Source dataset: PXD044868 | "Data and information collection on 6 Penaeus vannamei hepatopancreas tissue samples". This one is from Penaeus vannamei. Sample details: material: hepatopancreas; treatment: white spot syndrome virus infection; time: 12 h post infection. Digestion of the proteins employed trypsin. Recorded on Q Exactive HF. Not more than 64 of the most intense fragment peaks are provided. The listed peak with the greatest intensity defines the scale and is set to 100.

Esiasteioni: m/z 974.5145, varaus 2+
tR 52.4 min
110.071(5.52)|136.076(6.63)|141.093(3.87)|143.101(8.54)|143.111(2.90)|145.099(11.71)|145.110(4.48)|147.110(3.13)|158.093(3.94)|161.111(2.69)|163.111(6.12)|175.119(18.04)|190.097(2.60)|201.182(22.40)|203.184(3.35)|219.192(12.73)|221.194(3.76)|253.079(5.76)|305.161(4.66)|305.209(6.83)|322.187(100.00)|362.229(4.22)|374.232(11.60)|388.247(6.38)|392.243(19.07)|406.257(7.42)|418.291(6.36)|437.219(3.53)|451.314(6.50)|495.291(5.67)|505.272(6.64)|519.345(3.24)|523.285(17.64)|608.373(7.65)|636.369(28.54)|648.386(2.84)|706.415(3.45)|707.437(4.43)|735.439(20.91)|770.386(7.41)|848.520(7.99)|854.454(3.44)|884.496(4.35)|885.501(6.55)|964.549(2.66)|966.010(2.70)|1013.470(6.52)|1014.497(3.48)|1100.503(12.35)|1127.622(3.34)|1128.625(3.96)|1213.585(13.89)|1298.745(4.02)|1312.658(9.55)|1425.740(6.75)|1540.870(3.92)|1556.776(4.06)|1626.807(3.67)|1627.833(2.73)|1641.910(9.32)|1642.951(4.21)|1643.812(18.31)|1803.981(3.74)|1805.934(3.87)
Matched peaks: y1 = 175.119; y2 = 322.187; y3 = 437.219; y6 = 770.386; y9 = 1013.470; y10 = 1100.503; y11 = 1213.585; y12 = 1312.658; y13 = 1425.740; y14 = 1556.776; b1 = 392.243; b2 = 523.285; b3 = 636.369; b4 = 735.439; b5 = 848.520; y1-17 = 158.093; y2-17 = 305.161; b2-18 = 505.272; a2 = 495.291; a3 = 608.373; imm Y = 136.076
Match: (+304.21)-SMLVISGGEGYIDFR (prob. 0.99)
Molecular formula: C80[13C]7H138N21[15N]O26S; Calculated mass: 1947.0079 Da; Error: +3.4 ppm; Intensity explained: 56%; Backbone bonds with an ion: 10 of 14; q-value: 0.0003; Source protein: JNK-interacting protein 3 (C7M84_007113, A0A3R7QCD3); Residues: 1204-1218; Taxon: Penaeus vannamei